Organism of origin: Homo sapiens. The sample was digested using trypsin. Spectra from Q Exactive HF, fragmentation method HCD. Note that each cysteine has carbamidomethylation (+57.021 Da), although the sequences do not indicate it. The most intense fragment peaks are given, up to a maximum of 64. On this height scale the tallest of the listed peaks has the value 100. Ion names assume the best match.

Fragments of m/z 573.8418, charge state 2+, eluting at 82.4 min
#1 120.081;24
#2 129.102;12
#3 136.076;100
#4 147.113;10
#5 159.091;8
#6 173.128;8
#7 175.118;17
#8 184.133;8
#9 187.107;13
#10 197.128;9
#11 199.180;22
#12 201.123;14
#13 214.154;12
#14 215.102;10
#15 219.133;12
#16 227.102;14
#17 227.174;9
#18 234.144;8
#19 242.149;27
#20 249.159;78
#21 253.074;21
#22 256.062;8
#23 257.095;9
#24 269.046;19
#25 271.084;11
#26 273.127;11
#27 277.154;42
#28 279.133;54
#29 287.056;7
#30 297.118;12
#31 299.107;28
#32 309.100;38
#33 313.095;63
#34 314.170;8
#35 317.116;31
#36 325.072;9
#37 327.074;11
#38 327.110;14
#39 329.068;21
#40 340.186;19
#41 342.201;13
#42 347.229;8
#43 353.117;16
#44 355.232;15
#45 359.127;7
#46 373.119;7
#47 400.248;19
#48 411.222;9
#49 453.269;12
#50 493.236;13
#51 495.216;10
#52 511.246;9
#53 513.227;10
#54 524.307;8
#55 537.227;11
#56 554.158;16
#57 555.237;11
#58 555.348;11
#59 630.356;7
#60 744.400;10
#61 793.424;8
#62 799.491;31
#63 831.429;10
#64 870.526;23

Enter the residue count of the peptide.
A total of 10 residues.

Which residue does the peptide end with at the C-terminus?
K, that is, lysine.

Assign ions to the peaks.
147.11 = y1; 234.14 = y2; 347.23 = y3; 799.49 = y7; 400.25 = y7²⁺; 870.53 = y8; 277.15 = b2; 129.10 = y1-H2O; 249.16 = a2; 340.19 = internal PEI; 411.22 = internal LAPE; 453.27 = internal PEII; 136.08 = imm Y

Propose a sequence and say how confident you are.
YLAPEIILSK
Estimated probability: 0.99

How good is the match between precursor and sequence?
The calculated m/z is 573.8421, so the error is -0.5 ppm.

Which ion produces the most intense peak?
m/z 136.076 corresponds to imm Y, i.e. the immonium ion of tyrosine.